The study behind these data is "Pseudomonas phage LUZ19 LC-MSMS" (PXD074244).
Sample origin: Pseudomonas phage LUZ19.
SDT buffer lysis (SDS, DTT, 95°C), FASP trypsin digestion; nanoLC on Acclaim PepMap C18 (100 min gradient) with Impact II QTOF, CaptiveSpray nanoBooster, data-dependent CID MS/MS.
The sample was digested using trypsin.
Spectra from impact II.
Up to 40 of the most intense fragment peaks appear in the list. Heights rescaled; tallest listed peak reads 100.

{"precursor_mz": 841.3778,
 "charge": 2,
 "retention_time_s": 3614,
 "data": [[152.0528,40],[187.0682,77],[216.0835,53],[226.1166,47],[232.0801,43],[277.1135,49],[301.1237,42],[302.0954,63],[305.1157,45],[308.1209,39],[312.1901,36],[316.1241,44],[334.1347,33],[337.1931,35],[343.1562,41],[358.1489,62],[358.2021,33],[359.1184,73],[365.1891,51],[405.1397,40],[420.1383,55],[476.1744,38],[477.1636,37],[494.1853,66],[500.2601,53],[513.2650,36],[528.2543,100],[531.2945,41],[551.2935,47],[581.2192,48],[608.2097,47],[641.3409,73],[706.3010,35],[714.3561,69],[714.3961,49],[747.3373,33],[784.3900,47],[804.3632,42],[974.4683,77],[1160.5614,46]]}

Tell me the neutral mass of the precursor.
1680.741 Da, which is the difference m/z − 1.00728 multiplied by 2.

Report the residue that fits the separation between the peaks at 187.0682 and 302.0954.
The gap amounts to 115.0272; the matching residue is aspartate (D) at residue mass 115.0269.

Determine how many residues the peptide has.
17 residues in total.

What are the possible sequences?
DADGYSVGLGHYLGSGN (0.99)

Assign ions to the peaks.
277.1135 = y3 +SGN | 334.1347 = y4 +G | 747.3373 = y7 +HYL | 804.3632 = y8 +G | 974.4683 = y10 +GL | 1160.5614 = y12 +SV | 187.0682 = b2 +DA | 302.0954 = b3 +D | 359.1184 = b4 +G | 316.1241 = y4-H2O | 308.1209 = internal GYS | 358.1489 = internal GHY | 365.1891 = internal GLGH

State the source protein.
Internal virion protein (gp36, A9J7C3), residues 762 to 778.

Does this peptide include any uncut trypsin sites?
Missed cleavages: none.

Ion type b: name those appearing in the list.
b2, b3 and b4.

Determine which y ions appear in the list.
y3, y4, y7, y8, y10 and y12.